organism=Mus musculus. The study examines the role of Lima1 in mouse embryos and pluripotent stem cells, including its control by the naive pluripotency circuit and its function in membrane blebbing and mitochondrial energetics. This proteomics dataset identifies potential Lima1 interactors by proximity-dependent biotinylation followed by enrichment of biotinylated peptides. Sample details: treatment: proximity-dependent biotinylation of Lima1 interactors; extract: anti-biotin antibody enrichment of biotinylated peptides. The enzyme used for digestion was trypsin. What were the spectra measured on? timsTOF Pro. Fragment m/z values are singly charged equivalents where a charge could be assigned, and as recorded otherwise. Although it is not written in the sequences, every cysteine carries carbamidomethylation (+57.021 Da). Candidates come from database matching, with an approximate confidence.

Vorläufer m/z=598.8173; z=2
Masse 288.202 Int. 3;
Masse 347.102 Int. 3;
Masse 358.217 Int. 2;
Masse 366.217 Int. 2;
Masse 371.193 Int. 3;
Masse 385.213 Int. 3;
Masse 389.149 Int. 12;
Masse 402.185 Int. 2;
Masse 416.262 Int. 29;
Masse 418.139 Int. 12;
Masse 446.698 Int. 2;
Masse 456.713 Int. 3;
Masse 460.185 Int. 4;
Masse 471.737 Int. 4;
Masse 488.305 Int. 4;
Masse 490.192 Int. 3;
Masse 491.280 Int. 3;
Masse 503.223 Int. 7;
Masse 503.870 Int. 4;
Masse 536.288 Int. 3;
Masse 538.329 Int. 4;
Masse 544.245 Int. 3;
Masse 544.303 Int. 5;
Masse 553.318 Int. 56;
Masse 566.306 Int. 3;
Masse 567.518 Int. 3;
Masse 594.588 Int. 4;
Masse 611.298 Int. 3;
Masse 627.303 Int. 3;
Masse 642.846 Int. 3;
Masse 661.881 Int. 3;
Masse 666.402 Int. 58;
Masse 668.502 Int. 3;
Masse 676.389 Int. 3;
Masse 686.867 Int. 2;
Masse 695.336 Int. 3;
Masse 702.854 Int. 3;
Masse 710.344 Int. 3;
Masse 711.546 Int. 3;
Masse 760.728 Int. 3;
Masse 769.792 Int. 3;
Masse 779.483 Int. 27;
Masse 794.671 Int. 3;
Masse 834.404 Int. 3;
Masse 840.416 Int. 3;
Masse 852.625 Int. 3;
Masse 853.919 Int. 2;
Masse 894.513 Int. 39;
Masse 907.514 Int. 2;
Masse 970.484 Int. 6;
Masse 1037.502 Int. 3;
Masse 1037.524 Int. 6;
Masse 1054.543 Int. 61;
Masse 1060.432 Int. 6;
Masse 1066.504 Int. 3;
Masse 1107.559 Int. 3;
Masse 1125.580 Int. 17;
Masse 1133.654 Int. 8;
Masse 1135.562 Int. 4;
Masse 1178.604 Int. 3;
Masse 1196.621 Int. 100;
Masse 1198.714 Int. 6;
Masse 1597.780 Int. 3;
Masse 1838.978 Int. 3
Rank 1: AACDLLHQLR
Confidence: near certain
Modified residues: only the fixed ones
Elemental formula: C50H85N17O15S
Monoisotopic mass: 1195.6132 Da
Mass error: +5.7 ppm
Matched intensity: 73%
Cleavages seen: 8 of 9
Protein match: Adenine phosphoribosyltransferase (Aprt, P08030)
Precursor neutral mass: 1195.620 Da
Termini: one end was not made by the enzyme
Stretches of unproven order: L9-R10
Peak labels:
Masse 288.202 Int. 3 (y2);
Masse 347.102 Int. 3 (internal ACD);
Masse 358.217 Int. 2 (?);
Masse 366.217 Int. 2 (?);
Masse 371.193 Int. 3 (?);
Masse 385.213 Int. 3 (?);
Masse 389.149 Int. 12 (internal CDL);
Masse 402.185 Int. 2 (?);
Masse 416.262 Int. 29 (y3);
Masse 418.139 Int. 12 (b4);
Masse 446.698 Int. 2 (b8-NH3(2+));
Masse 456.713 Int. 3 (?);
Masse 460.185 Int. 4 (internal ACDL);
Masse 471.737 Int. 4 (?);
Masse 488.305 Int. 4 (?);
Masse 490.192 Int. 3 (?);
Masse 491.280 Int. 3 (?);
Masse 503.223 Int. 7 (?);
Masse 503.870 Int. 4 (?);
Masse 536.288 Int. 3 (y4-NH3);
Masse 538.329 Int. 4 (?);
Masse 544.245 Int. 3 (?);
Masse 544.303 Int. 5 (?);
Masse 553.318 Int. 56 (y4);
Masse 566.306 Int. 3 (?);
Masse 567.518 Int. 3 (?);
Masse 594.588 Int. 4 (?);
Masse 611.298 Int. 3 (?);
Masse 627.303 Int. 3 (?);
Masse 642.846 Int. 3 (?);
Masse 661.881 Int. 3 (?);
Masse 666.402 Int. 58 (y5);
Masse 668.502 Int. 3 (?);
Masse 676.389 Int. 3 (?);
Masse 686.867 Int. 2 (?);
Masse 695.336 Int. 3 (?);
Masse 702.854 Int. 3 (?);
Masse 710.344 Int. 3 (?);
Masse 711.546 Int. 3 (?);
Masse 760.728 Int. 3 (?);
Masse 769.792 Int. 3 (?);
Masse 779.483 Int. 27 (y6);
Masse 794.671 Int. 3 (?);
Masse 834.404 Int. 3 (?);
Masse 840.416 Int. 3 (?);
Masse 852.625 Int. 3 (?);
Masse 853.919 Int. 2 (?);
Masse 894.513 Int. 39 (y7);
Masse 907.514 Int. 2 (?);
Masse 970.484 Int. 6 (?);
Masse 1037.502 Int. 3 (?);
Masse 1037.524 Int. 6 (y8-NH3);
Masse 1054.543 Int. 61 (y8);
Masse 1060.432 Int. 6 (?);
Masse 1066.504 Int. 3 (?);
Masse 1107.559 Int. 3 (y9-H2O);
Masse 1125.580 Int. 17 (y9);
Masse 1133.654 Int. 8 (?);
Masse 1135.562 Int. 4 (?);
Masse 1178.604 Int. 3 (?);
Masse 1196.621 Int. 100 (precursor);
Masse 1198.714 Int. 6 (?);
Masse 1597.780 Int. 3 (?);
Masse 1838.978 Int. 3 (?)